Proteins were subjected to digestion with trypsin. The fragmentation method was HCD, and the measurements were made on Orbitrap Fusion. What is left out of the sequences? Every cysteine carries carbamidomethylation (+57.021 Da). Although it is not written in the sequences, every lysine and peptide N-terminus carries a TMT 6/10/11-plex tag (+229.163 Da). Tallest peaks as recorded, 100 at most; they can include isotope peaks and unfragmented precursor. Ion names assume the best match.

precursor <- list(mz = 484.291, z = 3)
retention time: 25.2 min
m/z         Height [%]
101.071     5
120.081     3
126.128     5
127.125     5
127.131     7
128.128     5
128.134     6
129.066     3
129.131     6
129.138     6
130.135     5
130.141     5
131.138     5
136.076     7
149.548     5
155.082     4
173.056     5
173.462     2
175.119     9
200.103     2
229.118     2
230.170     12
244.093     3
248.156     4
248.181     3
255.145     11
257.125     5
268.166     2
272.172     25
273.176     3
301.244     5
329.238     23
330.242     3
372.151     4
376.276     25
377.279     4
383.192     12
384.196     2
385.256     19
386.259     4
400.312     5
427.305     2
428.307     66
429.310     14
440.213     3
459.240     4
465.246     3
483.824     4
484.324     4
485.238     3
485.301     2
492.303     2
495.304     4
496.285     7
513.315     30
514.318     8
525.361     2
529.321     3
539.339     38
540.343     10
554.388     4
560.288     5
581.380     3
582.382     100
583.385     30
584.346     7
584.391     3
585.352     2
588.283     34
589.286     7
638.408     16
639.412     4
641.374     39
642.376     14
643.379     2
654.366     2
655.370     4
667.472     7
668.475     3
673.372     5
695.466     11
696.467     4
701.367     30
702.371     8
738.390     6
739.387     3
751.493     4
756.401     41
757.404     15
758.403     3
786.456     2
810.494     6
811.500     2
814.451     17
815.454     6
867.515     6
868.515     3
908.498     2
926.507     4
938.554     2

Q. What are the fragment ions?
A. y1 +R 175.119; y2 +P 272.172; y3 +I 385.256; y4 +Q 513.315; y5 +A 584.346; y6 +G 641.374; y7 +D 756.401; y9 +GL 926.507; b1 +V 329.238; b2 +V 428.307; b3 +P 525.361; b4 +G 582.382; b5 +L 695.466; b6 +D 810.494; b7 +G 867.515; b8 +A 938.554; y2-NH3 255.145; y4-H2O 495.304; y4-NH3 496.285; y7-H2O 738.390; y9-H2O 908.498; a1 301.244; a2 400.312; a4 554.388; a5 667.472; internal GA 129.066; internal PG 155.082; internal DG 173.056; internal AQ 200.103; internal LD 229.118; internal DGA 244.093; internal GAQ 257.125; internal PGL 268.166; internal DGAQ 372.151; internal PGLD 383.192; internal PGLDG 440.213; imm. Q 101.071; cleaved tag 230.170; reporter 126.128; reporter 127.125; reporter 127.131; reporter 128.128; reporter 128.134; reporter 129.131; reporter 129.138; reporter 130.135; reporter 130.141; reporter 131.138; y2 13C 273.176; b1 13C 330.242; internal PGLD 13C 384.196; y3 13C 386.259; b2 13C 429.310; y4 13C 514.318; b4 13C 583.385; b4 13C2 584.391; y5 13C 585.352; y6 13C 642.376; y6 13C2 643.379; a5 13C 668.475; b5 13C 696.467; y7-H2O 13C 739.387; y7 13C 757.404; y7 13C2 758.403; b6 13C 811.500; b7 13C 868.515

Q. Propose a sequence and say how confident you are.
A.
1) VVPGLDGAQIPR - 99%

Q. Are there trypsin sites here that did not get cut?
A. No missed sites.

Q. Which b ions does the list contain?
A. b1, b2, b3, b4, b5, b6, b7 and b8.